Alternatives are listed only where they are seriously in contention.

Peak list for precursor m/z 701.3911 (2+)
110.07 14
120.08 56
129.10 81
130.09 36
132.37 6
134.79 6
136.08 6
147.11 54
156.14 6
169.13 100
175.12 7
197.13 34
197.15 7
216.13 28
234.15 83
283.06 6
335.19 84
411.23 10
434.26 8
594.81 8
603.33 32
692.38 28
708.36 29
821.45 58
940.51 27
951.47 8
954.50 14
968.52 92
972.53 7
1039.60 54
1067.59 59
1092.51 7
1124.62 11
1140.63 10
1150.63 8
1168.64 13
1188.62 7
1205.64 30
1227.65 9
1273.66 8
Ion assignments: 147.11 [y1]; 234.15 [y2]; 335.19 [y3]; 434.26 [y4]; 1205.64 [y10]; 603.33 [y10++]; 197.13 [b2]; 708.36 [b6]; 821.45 [b7]; 411.23 [b7++]; 968.52 [b8]; 1067.59 [b9]; 1168.64 [b10]; 129.10 [y1-H2O]; 130.09 [y1-NH3]; 216.13 [y2-H2O]; 1188.62 [y10-NH3]; 594.81 [y10-NH3++]; 1150.63 [b10-H2O]; 169.13 [a2]; 692.38 [precursor-H2O++]; 120.08 [imm. F]
First choice: [+26.0157]-AVPREELFVTSK, probability 80%; alternatively another sequence or form, probability 20%

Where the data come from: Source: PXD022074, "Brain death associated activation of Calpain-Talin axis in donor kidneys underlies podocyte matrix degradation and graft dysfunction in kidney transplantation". Taxonomy: Homo sapiens. Recorded for this sample: run type: fraction series; material: kidney cortex biopsy, pooled; fraction: gel slice 16. The enzyme used for digestion was trypsin. The mass spectrometer used for acquisition was Q Exactive HF.